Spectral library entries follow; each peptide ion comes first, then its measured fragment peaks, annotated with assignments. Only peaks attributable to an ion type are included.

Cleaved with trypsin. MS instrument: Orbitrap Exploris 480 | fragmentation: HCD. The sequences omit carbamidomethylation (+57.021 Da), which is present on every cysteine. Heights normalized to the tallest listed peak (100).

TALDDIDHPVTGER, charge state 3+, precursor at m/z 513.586
<pre>
m/z 110.071 (I 16) = imm H
m/z 145.097 (I 100) = a2
m/z 159.076 (I 4) = int TG
m/z 173.092 (I 61) = b2
m/z 175.120 (I 5) = y1
m/z 201.123 (I 9) = int VT
m/z 229.117 (I 8) = int LD
m/z 344.144 (I 12) = int LDD
m/z 398.208 (I 6) = y7(2+)
m/z 462.228 (I 7) = y4
m/z 569.777 (I 9) = y10(2+)
m/z 627.289 (I 24) = y11(2+)
m/z 658.349 (I 63) = y6
m/z 683.831 (I 34) = y12(2+)
m/z 719.353 (I 7) = y13(2+)
m/z 795.408 (I 13) = y7
m/z 910.435 (I 12) = y8
</pre>
Estimated probability: 0.99

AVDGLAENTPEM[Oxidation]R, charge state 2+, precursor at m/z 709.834
<pre>
m/z 143.118 (I 61) = a2
m/z 171.113 (I 54) = b2
m/z 175.119 (I 41) = y1
m/z 286.140 (I 34) = b3
m/z 343.161 (I 23) = b4
m/z 357.177 (I 39) = int DGLA
m/z 548.248 (I 43) = y4
m/z 649.297 (I 24) = y5
m/z 763.340 (I 42) = y6
m/z 828.390 (I 21) = y7-CH4SO
m/z 892.383 (I 57) = y7
m/z 899.423 (I 44) = y8-CH4SO
m/z 963.420 (I 100) = y8
m/z 1248.547 (I 30) = y11
</pre>
Estimated probability: 0.99

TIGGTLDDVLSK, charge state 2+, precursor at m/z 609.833
<pre>
m/z 129.102 (I 6) = y1-H2O
m/z 130.086 (I 2) = y1-NH3
m/z 143.118 (I 4) = int IG-CO
m/z 147.113 (I 5) = y1
m/z 171.112 (I 2) = int IG
m/z 173.128 (I 3) = int LS-CO
m/z 187.144 (I 100) = a2
m/z 197.129 (I 2) = b2-H2O
m/z 201.123 (I 3) = int LS
m/z 215.139 (I 20) = b2
m/z 216.098 (I 3) = int GGT
m/z 234.144 (I 4) = y2
m/z 272.159 (I 2) = b3
m/z 347.229 (I 4) = y3
m/z 446.300 (I 3) = y4
m/z 561.325 (I 3) = y5
m/z 676.352 (I 5) = y6
m/z 789.438 (I 5) = y7
m/z 890.484 (I 3) = y8
m/z 947.502 (I 5) = y9
m/z 986.515 (I 7) = y10-H2O
m/z 1004.525 (I 70) = y10
</pre>
Estimated probability: 0.99

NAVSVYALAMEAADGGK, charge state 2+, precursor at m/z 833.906
<pre>
m/z 158.092 (I 28) = a2
m/z 171.112 (I 28) = int AV
m/z 186.087 (I 67) = b2
m/z 261.155 (I 12) = y3
m/z 285.155 (I 77) = b3
m/z 354.176 (I 52) = b4-H2O
m/z 372.189 (I 22) = b4
m/z 376.183 (I 14) = y4
m/z 445.210 (I 16) = int LAME
m/z 447.217 (I 13) = y5
m/z 453.244 (I 27) = b5-H2O
m/z 518.260 (I 17) = y6
m/z 647.300 (I 14) = y7
m/z 778.338 (I 41) = y8
m/z 849.375 (I 56) = y9
m/z 962.461 (I 45) = y10
m/z 1033.500 (I 50) = y11
m/z 1196.562 (I 100) = y12
m/z 1295.619 (I 23) = y13
m/z 1382.661 (I 86) = y14
</pre>
Estimated probability: 0.99

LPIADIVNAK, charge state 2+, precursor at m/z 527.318
<pre>
m/z 129.102 (I 23) = y1-H2O
m/z 147.113 (I 19) = y1
m/z 183.149 (I 97) = a2
m/z 211.144 (I 100) = b2
m/z 282.181 (I 9) = int PIA
m/z 324.228 (I 24) = b3
m/z 332.193 (I 13) = y3
m/z 431.261 (I 9) = y4
m/z 470.776 (I 71) = y9(2+)
m/z 544.345 (I 11) = y5
m/z 659.371 (I 23) = y6
m/z 730.409 (I 98) = y7
m/z 843.491 (I 58) = y8
m/z 940.550 (I 20) = y9
</pre>
Estimated probability: 0.99